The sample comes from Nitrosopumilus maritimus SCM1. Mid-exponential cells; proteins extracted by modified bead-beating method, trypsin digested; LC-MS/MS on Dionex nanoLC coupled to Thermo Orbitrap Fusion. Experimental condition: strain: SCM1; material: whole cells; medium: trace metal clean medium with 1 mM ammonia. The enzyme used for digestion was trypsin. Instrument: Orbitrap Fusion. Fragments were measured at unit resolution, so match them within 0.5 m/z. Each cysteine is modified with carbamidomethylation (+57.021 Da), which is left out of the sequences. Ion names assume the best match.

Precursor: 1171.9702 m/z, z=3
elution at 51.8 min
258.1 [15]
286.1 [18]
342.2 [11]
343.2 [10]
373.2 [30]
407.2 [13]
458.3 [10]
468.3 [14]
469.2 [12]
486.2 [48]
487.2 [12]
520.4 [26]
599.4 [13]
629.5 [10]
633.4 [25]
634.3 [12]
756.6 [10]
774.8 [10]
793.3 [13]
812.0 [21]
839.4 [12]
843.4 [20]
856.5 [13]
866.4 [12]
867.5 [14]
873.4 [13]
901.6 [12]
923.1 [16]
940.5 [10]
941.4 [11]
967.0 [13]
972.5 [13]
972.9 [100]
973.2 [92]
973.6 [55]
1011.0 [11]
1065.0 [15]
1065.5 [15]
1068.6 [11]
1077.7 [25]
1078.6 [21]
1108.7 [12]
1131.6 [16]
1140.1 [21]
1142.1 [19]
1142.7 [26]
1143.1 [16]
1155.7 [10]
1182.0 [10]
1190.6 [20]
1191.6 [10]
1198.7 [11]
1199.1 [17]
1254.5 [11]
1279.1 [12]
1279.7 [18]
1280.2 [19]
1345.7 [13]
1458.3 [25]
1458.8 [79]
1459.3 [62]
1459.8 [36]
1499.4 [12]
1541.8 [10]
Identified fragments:
y7: 839.4
y8 +T: 940.5
y19 2+: 1065.0
y21 2+ +PG: 1142.1
y22 2+ +L: 1198.7
y27 2+: 1458.3
y27 3+: 972.9
b3 +IID: 342.2
b5 +SG: 486.2
b6 +I: 599.4
b8 +PP: 793.3
b22 2+: 1131.6
y2-H2O: 258.1
y3-H2O: 373.2
b5-H2O: 468.3
a5: 458.3
b5 isotope: 487.2
Matches:
* IIDSGIPPIVILPGIPEVTQHASIITGYNNDEK [fairly confident]
PTMs: none | Calculated mass: 3512.8767 Da | Error: +3.4 ppm | Matched intensity: 28% | Cleavages seen: 10 of 32 | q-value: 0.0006 | Source protein: Tetratricopeptide TPR_2 repeat protein (Nmar_0069, A9A560) | Measured neutral mass: 3512.889 Da